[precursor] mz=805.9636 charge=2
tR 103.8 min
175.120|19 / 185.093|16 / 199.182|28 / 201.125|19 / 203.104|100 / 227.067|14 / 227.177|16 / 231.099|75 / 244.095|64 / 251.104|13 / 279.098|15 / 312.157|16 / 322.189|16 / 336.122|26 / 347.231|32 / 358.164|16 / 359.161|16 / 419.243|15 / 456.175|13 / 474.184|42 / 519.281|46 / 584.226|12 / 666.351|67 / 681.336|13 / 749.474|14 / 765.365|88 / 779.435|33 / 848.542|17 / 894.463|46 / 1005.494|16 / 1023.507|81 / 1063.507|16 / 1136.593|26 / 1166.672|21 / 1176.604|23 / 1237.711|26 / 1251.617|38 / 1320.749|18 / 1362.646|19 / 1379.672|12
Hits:
1. LIM[Oxidation]AGNFVK[Carbamidomethyl]LIYR (35%)
2. another sequence or form (65%)
Ions assigned: a2 = 199.182; y10 = 1237.711; y9 = 1166.672; y1 = 175.120; y11-CH4SO = 1320.749; y6 = 848.542; b2 = 227.177; y5 = 749.474

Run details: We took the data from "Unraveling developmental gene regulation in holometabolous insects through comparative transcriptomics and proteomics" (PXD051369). The sample was taken from Bombyx mori. Recorded for this sample: material: whole animal; time: egg, freshly laid (white); stage: egg. Enzymatic digestion was performed using trypsin. The spectra come from Orbitrap Exploris 480, and fragmentation was by HCD.